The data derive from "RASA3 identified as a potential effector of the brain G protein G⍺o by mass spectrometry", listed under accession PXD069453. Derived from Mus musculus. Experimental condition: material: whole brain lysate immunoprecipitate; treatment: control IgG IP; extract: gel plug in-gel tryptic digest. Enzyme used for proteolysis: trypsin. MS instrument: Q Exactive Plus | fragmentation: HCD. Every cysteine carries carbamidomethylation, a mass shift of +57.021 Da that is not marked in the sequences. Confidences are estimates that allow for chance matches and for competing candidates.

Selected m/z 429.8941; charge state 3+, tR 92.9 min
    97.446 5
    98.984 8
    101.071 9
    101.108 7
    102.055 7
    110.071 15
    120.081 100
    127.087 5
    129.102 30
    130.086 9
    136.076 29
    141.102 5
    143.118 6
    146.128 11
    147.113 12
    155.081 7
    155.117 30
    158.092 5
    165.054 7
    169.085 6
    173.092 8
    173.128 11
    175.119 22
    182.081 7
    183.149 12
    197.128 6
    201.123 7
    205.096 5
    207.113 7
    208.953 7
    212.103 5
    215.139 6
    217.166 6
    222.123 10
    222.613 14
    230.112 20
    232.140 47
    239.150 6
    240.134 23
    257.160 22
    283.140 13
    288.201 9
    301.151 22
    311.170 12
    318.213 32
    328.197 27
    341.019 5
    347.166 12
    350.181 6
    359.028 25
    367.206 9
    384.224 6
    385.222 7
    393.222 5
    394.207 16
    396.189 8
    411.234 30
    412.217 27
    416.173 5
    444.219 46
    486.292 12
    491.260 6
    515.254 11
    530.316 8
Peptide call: GPITAVSFAPDGR
Estimated confidence: 99%
Modifications: none; Elemental formula: C57H90N16O18; Monoisotopic mass: 1286.6619 Da; Precursor error: -1.1 ppm; Intensity explained: 29%; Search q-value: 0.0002; From protein: WD repeat-containing protein 7 (Wdr7, Q920I9); Position in protein: 1394-1406; Stretches of unproven order: G1-P2, I3-F8
Peak labels:
immonium F	120.081
a2	127.087
b2	155.081
y1-NH3	158.092
y1	175.119
y4^2+	222.613
y2	232.140
y3	347.166
y4	444.219
y5	515.254